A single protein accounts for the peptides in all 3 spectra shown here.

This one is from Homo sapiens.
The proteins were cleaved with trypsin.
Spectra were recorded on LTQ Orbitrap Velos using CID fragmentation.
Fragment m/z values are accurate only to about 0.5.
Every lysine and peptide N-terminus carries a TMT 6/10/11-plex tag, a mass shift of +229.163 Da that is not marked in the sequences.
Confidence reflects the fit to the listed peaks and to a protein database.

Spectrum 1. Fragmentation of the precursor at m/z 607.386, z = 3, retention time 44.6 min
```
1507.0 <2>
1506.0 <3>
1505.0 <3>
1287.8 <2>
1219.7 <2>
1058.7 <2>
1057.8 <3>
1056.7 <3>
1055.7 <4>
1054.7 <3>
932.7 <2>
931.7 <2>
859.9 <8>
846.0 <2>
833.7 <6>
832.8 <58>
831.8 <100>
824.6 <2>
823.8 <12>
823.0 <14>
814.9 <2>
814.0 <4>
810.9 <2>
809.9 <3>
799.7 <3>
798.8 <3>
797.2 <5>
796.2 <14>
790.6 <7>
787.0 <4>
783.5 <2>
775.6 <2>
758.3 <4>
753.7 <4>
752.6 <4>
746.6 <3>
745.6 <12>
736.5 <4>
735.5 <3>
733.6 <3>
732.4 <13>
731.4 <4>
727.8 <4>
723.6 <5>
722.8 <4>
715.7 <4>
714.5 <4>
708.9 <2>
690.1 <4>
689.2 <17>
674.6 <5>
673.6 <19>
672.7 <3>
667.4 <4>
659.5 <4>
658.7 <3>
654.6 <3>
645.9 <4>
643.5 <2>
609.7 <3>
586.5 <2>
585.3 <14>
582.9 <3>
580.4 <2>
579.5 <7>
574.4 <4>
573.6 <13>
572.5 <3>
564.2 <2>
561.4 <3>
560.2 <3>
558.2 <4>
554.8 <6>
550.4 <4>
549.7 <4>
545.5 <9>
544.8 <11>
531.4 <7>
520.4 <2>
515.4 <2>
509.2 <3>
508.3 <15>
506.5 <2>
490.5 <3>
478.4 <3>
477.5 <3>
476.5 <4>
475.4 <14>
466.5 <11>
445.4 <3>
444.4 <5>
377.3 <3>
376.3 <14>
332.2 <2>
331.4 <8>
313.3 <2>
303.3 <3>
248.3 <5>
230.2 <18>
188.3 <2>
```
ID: TISSLKQEVK, confident
Explained peaks: b8++ (673.6), y8++ (689.2), y1 (376.3), y2 (475.4), y4 (732.4), y9++ (745.6), b6++ (544.8), y5++ (545.5), b1 (331.4), b3 (531.4), b2 (444.4), y2 isotope (476.5), y4 isotope (733.6), y1 isotope (377.3)

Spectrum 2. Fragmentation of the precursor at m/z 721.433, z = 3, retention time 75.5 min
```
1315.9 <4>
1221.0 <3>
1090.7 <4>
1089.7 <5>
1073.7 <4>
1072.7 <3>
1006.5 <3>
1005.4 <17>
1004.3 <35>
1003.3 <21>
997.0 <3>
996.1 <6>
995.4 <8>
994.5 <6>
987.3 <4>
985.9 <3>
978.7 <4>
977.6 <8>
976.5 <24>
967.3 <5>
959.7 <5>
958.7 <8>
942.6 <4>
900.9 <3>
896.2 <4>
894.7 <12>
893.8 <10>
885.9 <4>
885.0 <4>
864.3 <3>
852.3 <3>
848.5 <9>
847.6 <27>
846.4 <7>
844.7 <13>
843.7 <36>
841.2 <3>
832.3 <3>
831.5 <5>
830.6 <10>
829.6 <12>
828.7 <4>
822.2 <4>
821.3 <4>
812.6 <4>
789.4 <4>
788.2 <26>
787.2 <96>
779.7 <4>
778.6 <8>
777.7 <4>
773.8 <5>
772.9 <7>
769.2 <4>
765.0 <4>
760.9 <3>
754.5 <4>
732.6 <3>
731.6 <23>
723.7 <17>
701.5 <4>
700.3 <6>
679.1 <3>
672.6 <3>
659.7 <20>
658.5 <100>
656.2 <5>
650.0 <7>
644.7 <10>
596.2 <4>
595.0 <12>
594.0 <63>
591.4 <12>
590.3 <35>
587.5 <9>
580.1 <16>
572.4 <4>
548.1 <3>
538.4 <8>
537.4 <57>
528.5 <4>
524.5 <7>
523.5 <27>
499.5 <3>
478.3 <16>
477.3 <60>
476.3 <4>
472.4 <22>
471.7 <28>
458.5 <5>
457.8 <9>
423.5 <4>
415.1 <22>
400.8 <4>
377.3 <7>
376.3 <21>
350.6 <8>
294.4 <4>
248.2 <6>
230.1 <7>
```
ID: KLQNMLEEQLTK, confident
Explained peaks: b7++ (658.5), b9++ (787.2), b6++ (594.0), y2 (477.3), b5++ (537.4), b10++ (843.7), y3 (590.3), y5 (847.6), y6 (976.5), b3++ (415.1), y1 (376.3), y2 isotope (478.3), y3 isotope (591.4), b11++ (893.8), b1 (587.5), y5 isotope (848.5), y6 isotope (977.6), y1 isotope (377.3), y7 (1089.7), b3 (828.7), b7 (1315.9), y3-H2O (572.4), b4 (942.6), b5 (1073.7), y7 isotope (1090.7), a2 (672.6)

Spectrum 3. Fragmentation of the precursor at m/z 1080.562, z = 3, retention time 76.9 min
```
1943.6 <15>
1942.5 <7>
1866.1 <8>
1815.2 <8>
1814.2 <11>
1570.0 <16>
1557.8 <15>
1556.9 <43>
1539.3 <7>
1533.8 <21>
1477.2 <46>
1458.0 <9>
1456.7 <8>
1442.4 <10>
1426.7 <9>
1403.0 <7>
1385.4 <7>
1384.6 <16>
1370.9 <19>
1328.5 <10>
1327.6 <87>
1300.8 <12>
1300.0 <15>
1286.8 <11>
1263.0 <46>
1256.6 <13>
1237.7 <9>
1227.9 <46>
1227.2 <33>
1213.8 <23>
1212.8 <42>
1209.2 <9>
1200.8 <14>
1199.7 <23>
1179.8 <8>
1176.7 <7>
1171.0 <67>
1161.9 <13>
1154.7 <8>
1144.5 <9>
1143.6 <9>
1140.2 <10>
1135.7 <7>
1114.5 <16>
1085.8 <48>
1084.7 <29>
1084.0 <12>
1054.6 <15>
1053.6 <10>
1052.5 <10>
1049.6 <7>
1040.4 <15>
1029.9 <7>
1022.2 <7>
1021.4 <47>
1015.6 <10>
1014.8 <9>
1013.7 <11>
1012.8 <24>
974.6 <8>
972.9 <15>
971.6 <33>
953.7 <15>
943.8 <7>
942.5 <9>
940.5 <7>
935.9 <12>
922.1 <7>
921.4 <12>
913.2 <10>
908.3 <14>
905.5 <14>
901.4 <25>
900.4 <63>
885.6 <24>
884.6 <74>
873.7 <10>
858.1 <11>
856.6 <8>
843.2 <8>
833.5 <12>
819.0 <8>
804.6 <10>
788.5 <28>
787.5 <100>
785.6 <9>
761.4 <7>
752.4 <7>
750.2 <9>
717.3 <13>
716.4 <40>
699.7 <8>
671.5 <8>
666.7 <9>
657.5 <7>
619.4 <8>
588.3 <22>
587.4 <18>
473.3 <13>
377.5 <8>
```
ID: ALQDQVSIQSADAQEQVEGLLAENNALR, confident
Explained peaks: y7 (787.5), b23++ (1327.6), b6 (884.6), b20++ (1171.0), y8 (900.4), b18++ (1085.8), b17++ (1021.4), b26++ (1477.2), b22++ (1263.0), b13 (1556.9), b9 (1212.8), y6 (716.4), b7 or b16++ (971.6), b21++ (1227.2), b8 (1084.7), y7 isotope (788.5), y8 isotope (901.4), b6 isotope (885.6), b9 isotope (1213.8), y11 (1199.7), b11 (1370.9), y5 (587.4), b19++ (1114.5), b13 isotope (1557.8), y11 isotope (1200.8), b20-H2O++ (1161.9), y6 isotope (717.3), y4 (473.3), y15-H2O++ (833.5), y17++ (935.9), y9 (1013.7), y10-NH3 (1053.6), y13 (1426.7), b5 (785.6), b14++ (843.2), a6 (856.6), b4 (657.5)

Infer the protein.
GRIP1-associated protein 1 (GRIPAP1, Q4V328).

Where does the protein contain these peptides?
ALQDQVSIQSADAQEQVEGLLAENNALR (312-339), TISSLKQEVK (585-594), KLQNMLEEQLTK (794-805).

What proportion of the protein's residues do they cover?
Coverage by residue: 50 of 841 (6%).